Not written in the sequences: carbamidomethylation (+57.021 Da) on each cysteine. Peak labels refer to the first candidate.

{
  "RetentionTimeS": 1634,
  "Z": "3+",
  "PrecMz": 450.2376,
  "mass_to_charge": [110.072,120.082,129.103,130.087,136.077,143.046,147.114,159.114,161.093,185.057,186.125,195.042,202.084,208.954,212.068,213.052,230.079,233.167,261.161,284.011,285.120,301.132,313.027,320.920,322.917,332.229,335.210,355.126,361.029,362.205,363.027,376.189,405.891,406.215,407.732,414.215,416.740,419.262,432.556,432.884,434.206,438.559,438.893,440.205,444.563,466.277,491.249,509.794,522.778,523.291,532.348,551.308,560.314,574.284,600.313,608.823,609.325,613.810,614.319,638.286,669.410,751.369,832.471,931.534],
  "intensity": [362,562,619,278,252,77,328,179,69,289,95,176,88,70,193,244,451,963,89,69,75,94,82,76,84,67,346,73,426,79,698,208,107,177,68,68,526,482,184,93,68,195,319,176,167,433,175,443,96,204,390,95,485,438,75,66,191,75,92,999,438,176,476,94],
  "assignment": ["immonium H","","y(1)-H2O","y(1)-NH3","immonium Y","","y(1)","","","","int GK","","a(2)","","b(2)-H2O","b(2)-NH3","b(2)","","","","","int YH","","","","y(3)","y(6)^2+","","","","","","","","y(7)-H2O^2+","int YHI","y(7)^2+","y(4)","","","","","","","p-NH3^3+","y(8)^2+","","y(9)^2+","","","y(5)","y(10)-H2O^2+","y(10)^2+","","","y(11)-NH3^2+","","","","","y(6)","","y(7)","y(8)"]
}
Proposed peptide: DNTSVYHISGKK (99%)
Modified residues: none
Formula: C58H93N17O20
Error: +9.4 ppm
Bond coverage: 9 of 11
Source protein: Structural maintenance of chromosomes protein 4 (SMC4, Q9NTJ3)
Species: Homo sapiens

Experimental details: Sampled organism(s): Homo sapiens. Protease used: trypsin. Fragmentation method: HCD.